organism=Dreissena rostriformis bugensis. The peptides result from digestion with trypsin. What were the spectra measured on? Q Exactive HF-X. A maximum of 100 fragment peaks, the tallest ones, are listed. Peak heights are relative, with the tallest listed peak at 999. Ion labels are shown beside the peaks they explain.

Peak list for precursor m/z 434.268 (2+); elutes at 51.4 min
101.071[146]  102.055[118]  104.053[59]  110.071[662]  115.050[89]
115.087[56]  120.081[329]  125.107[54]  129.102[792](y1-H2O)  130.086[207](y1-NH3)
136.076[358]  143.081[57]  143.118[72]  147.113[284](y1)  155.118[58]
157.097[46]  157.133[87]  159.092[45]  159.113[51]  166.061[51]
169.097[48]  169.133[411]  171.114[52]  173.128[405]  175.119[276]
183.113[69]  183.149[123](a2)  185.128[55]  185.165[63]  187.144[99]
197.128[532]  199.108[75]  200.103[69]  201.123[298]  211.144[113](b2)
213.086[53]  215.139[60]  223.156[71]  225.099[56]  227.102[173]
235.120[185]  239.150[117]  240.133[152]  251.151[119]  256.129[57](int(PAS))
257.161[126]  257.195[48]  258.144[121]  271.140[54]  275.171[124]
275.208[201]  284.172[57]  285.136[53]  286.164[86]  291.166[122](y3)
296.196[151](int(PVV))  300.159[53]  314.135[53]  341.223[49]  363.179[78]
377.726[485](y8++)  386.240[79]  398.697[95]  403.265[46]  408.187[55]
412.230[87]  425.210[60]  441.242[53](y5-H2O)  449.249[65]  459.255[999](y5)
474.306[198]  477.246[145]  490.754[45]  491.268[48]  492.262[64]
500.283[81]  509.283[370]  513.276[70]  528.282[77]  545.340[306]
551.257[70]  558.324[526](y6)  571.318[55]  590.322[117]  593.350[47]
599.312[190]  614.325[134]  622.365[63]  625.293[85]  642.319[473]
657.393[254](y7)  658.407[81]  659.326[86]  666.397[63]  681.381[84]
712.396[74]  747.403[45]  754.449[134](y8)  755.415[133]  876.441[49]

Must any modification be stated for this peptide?
Nope.

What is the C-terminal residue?
Lysine, written K.

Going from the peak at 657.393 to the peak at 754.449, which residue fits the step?
A gap of 97.056 fits proline (P), residue mass 97.053.

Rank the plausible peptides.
{"IPVVPASGK": "99%"}

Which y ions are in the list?
y1, y3, y5, y6, y7 and y8.